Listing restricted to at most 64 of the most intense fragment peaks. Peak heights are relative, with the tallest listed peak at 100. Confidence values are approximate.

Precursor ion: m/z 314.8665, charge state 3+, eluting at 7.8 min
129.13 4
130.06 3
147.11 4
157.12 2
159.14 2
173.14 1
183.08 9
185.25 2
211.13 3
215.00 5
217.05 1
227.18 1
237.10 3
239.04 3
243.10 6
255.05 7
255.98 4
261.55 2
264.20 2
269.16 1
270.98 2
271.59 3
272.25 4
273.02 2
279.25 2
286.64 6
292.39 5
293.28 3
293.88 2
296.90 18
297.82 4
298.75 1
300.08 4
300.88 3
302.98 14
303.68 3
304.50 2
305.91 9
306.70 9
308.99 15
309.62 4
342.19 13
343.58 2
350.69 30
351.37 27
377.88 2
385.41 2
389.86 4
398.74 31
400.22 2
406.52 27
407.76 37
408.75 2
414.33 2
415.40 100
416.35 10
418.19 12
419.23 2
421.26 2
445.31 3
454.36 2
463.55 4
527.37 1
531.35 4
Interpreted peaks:
147.11 y1
215.00 a2
243.10 b2
302.98 y2
308.99 p-H2O^3
350.69 y5^2
398.74 b6^2
415.40 y6^2
ID: LERQIRK (near certain)
Explained intensity: 41%
Backbone bonds with an ion: 4 of 6
From protein: Ribosome hibernation promotion factor (yvyD, P28368)
Location: 84-90
Protein's organism: Bacillus subtilis
Residues whose order the peaks leave open: R3-I5

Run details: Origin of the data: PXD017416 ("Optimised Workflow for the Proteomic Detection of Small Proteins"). In terms of species, the sample is from Bacillus subtilis subsp. subtilis str. 168. Recorded for this sample: strain: 168 trp+; material: cells; extract: Lys-C digest; method: LTQ Orbitrap Elite, CID. Fragmentation technique: CID. Expect fragment mass errors of up to 0.5 m/z.